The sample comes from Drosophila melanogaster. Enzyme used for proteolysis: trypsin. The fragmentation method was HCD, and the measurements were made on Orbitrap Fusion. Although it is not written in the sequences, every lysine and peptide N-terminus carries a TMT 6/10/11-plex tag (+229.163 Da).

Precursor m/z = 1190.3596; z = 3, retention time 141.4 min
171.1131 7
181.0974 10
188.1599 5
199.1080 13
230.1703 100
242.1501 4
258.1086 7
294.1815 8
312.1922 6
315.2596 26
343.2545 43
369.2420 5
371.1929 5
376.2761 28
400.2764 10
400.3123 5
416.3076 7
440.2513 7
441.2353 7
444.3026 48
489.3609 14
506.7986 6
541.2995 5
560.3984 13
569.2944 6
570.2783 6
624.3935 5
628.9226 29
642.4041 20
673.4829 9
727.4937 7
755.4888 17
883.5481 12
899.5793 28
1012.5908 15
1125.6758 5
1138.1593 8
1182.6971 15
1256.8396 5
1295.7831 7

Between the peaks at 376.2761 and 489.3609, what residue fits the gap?
With a residue mass of 113.0841, leucine or isoleucine (L/I) matches the gap of 113.0848.

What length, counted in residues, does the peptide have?
Length: 26 residues.

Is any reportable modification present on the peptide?
No, none to report.

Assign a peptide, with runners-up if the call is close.
ITPTLQELGIPTIEELGYDKPELALK (99%)

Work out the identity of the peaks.
376.2761 y1, 489.3609 y2, 560.3984 y3, 673.4829 y4, 899.5793 y6, 1256.8396 y7, 628.9226 y7^2, 343.2545 b1, 444.3026 b2, 642.4041 b4, 755.4888 b5, 883.5481 b6, 1012.5908 b7, 1125.6758 b8, 1182.6971 b9, 1295.7831 b10, 624.3935 b4-H2O, 315.2596 a1, 416.3076 a2, 727.4937 a5, 171.1131 int LG, 181.0974 int TP-H2O, 199.1080 int TP, 242.1501 int LQ, 258.1086 int QE, 294.1815 int PTL-H2O, 312.1922 int PTL, 371.1929 int LQE, 440.2513 int PTLQ, 441.2353 int PTIE, 569.2944 int PTLQE, 570.2783 int PTIEE, 230.1703 whole tag

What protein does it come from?
Cytochrome c oxidase subunit 5A, mitochondrial (COX5A, Q94514), residues 119 to 144.

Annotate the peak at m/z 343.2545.
The peak at m/z 343.2545 belongs to b1, i.e. the first residue (I), charge 1+.

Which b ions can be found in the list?
b1, b2, b4, b5, b6, b7, b8, b9 and b10.

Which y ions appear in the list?
y1, y2, y3, y4, y6 and y7.